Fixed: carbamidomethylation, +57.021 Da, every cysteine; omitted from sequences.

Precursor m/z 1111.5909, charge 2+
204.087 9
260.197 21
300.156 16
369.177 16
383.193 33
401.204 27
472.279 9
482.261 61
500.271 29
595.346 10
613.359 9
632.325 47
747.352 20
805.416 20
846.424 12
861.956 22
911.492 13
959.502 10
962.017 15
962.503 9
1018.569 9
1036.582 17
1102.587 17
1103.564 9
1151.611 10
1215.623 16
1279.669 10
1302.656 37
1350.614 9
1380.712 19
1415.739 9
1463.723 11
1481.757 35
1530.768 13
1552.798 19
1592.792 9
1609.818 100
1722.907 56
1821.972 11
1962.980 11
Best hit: GEITVIGATTQDEYRNTILK
Reliability: 99%
Other candidates: nothing close
Chemical formula: C96H160N26O34; Mass error: +3.7 ppm; Bonds covered: 11 of 19; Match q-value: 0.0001; Observed mass: 2221.167 Da; Order taken from the database: G1-I3, E13-I18, L19-K20
Ion assignments:
204.087 9 none
260.197 21 y2
300.156 16 b3
369.177 16 none
383.193 33 b4-H2O
401.204 27 b4
472.279 9 a5
482.261 61 b5-H2O
500.271 29 b5
595.346 10 b6-H2O
613.359 9 b6
632.325 47 none
747.352 20 none
805.416 20 y14^2
846.424 12 none
861.956 22 y15^2
911.492 13 y16^2
959.502 10 none
962.017 15 y17^2
962.503 9 none
1018.569 9 none
1036.582 17 y8
1102.587 17 prec-H2O^2
1103.564 9 none
1151.611 10 y9
1215.623 16 none
1279.669 10 y10
1302.656 37 none
1350.614 9 none
1380.712 19 y11
1415.739 9 none
1463.723 11 none
1481.757 35 y12
1530.768 13 none
1552.798 19 y13
1592.792 9 y14-NH3
1609.818 100 y14
1722.907 56 y15
1821.972 11 y16
1962.980 11 b18
Likely interfering peptide: SAAEDGYDISGAQIVDPATSEK, 2+, precursor 1112.52. Ions: 632.325 y6 | 747.352 y7 | 846.424 y8 | 959.502 y9 | 1215.623 y12 | 1302.656 y13 | 1415.739 y14 | 1530.768 y15

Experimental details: For digestion, trypsin was used.